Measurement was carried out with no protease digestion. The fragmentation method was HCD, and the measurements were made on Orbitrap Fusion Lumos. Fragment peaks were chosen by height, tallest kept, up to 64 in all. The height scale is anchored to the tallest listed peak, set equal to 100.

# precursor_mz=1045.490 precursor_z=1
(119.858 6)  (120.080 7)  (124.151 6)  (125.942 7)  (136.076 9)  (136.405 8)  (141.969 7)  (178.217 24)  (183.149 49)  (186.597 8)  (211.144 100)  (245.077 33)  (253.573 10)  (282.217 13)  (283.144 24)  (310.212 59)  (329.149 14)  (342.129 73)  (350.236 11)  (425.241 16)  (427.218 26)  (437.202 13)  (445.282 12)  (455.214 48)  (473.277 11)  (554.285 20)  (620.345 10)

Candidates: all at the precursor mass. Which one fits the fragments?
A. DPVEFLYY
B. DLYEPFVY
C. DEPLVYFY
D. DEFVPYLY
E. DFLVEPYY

DEPLVYFY, candidate C.

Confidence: 99%
Peak annotations:
y2 +FY 329.149
b2 +DE 245.077
b3 +P 342.129
b4 +L 455.214
b5 +V 554.285
b4-H2O 437.202
a4 427.218
internal PLV 310.212
internal PLVY 473.277
internal PLVYF 620.345
imm F 120.080
imm Y 136.076